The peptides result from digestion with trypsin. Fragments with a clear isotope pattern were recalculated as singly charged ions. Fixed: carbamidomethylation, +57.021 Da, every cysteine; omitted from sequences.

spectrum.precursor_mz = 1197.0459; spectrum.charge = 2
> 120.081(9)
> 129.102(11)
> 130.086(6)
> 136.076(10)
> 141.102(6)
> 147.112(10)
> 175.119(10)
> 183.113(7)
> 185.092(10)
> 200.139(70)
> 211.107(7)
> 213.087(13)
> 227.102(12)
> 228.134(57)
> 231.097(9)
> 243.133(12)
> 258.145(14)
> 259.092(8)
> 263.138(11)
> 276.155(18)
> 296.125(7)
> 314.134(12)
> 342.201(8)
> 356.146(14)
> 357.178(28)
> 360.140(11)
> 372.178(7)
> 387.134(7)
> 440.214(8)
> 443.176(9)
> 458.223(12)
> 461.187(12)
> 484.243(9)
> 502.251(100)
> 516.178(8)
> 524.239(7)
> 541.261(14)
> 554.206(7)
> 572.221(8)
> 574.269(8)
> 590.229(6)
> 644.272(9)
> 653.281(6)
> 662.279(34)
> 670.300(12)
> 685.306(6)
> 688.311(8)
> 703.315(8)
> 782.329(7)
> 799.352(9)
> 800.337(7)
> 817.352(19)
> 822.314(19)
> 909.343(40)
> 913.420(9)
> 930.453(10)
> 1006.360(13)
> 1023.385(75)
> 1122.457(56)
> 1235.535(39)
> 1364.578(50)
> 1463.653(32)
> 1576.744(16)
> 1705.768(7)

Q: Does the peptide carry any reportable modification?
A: No modification to report.

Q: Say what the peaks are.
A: y1-18 (129.102), y1-17 (130.086), y1 (147.112), a2 (200.139), b2-17 (211.107), internal ET-18 (213.087), internal PE (227.102), b2 (228.134), internal ET (231.097), internal IE (243.133), y2-18 (258.145), internal EE (259.092), y2 (276.155), internal ELV (342.201), internal PEE (356.146), b3 (357.178), internal TEE (360.140), internal EEL (372.178), internal CPE (387.134), b4-18 (440.214), b4 (458.223), internal ETTE (461.187), y4-18 (484.243), y4 (502.251), internal CPEE (516.178), b5-18 (541.261), y5-18 (644.272), y5 (662.279), b6-18 (670.300), b6 (688.311), b7-18 (799.352), b7-17 (800.337), b7 (817.352), y6 (822.314), y7 (909.343), b8-17 (913.420), b8 (930.453), y8-17 (1006.360), y8 (1023.385), y9 (1122.457), y10 (1235.535), y11 (1364.578), y12 (1463.653), y13 (1576.744), y14 (1705.768)

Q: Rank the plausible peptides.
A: NIETTEELVELVNSCCPEEK
Confidence: 99%
Other possibilities: none close

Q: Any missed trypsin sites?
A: None present.

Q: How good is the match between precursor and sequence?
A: Computed m/z 1197.0460, giving -0.1 ppm error.

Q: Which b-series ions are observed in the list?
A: b2, b3, b4, b6, b7 and b8.